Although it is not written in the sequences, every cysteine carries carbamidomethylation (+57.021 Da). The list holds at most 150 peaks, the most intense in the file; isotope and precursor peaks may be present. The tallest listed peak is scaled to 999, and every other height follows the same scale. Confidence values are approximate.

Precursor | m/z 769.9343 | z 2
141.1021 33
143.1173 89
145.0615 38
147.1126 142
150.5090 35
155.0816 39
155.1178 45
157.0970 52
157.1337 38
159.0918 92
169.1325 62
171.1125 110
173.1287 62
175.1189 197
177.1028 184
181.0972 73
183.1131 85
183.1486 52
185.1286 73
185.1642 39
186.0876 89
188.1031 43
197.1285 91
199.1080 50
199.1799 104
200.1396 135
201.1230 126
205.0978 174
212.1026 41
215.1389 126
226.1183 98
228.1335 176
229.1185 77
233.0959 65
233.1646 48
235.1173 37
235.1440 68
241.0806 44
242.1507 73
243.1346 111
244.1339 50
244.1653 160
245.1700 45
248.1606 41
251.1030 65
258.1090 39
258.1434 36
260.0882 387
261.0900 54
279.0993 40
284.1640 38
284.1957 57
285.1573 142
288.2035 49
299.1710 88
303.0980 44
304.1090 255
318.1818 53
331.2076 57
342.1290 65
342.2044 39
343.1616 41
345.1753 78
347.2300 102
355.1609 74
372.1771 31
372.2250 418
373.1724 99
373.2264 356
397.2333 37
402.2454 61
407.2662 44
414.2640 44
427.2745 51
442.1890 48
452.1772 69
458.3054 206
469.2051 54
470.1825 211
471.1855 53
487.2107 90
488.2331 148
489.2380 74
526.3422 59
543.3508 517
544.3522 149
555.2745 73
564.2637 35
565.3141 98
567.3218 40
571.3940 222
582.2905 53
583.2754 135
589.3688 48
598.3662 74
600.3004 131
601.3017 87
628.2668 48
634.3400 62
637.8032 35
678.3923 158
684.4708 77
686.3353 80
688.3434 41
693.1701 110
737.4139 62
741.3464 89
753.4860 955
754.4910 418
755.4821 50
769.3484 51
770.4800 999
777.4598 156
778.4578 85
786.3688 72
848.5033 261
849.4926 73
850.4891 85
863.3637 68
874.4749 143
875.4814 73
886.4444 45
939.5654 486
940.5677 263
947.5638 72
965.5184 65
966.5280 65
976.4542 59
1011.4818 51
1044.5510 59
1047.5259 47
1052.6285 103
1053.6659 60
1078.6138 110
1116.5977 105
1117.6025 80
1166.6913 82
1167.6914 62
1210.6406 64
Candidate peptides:
1) SGDLNLWPLPVSLK (confidence 99%)
Modified residues: none | Chemical formula: C72H115N17O20 | Monoisotopic mass: 1537.8504 Da | Explained intensity: 32% | Cleavages seen: 9 of 13 | From protein: Beta-hexosaminidase (HEXB, H7BWW2) | Residues: 31-44 | Species: Bos taurus | Measured neutral mass: 1537.854 Da | Specificity: one end was not made by the enzyme | Residues the ladder does not order: S1-G2, P8-L9, P10-V11, S12-L13
Assigned peaks: 753.4860: y7, 543.3508: y5, 939.5654: y8, 754.4910: y7+i, 260.0882: b3, 940.5677: y8+i, 470.1825: b5-17, 544.3522: y5+i, 147.1126: y1, 583.2754: b6-17, 600.3004: b6, 347.2300: y3, 373.1724: b4, 159.0918: imm W, 487.2107: b5, 601.3017: b6+i, 1166.6913: y10, 345.1753: a4, 355.1609: b4-18, 786.3688: b7, 1167.6914: y10+i, 261.0900: b3+i, 469.2051: b5-18, 471.1855: b5-17+i, 582.2905: b6-18, 407.2662: int PLPV, 343.1616: int DLN, 145.0615: b2

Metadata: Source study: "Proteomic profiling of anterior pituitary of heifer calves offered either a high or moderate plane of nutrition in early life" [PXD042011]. The sample originates from Bos taurus. Experimental condition: material: anterior pituitary; time: 21 weeks of age. Peptides were generated by digestion with trypsin. The mass spectrometer used was Q Exactive HF, with HCD as the fragmentation method.